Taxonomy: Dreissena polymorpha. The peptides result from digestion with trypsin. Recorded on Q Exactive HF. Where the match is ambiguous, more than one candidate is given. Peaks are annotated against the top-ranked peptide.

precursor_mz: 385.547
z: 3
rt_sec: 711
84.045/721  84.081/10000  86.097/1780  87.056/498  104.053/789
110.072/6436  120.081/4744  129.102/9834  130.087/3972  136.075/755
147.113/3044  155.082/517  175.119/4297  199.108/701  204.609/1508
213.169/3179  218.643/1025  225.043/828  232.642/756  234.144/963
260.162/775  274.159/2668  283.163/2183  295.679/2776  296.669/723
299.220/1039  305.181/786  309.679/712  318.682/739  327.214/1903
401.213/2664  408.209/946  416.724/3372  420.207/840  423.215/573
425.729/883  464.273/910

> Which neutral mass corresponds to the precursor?
1153.619 Da, found by subtracting 1.00728 from the m/z and multiplying the difference by 3.

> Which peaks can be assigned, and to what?
147.113: y1 +K
234.144: y2 +S
305.181: y3 +A
420.207: y4 +D
327.214: b3 +RGI
464.273: b4 +H
232.642: b4^2
283.163: b5^2 +T
318.682: b6^2 +A
425.729: b8^2 +VD
129.102: y1-18
130.087: y1-17
274.159: b5-18^2
309.679: b6-18^2
416.724: b8-18^2
299.220: a3
84.081: Imm-K-17
86.097: Imm-L/I
110.072: Imm-H

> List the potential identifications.
  RGIHTAVDASK (confident)

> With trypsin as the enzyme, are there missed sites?
1: after R1.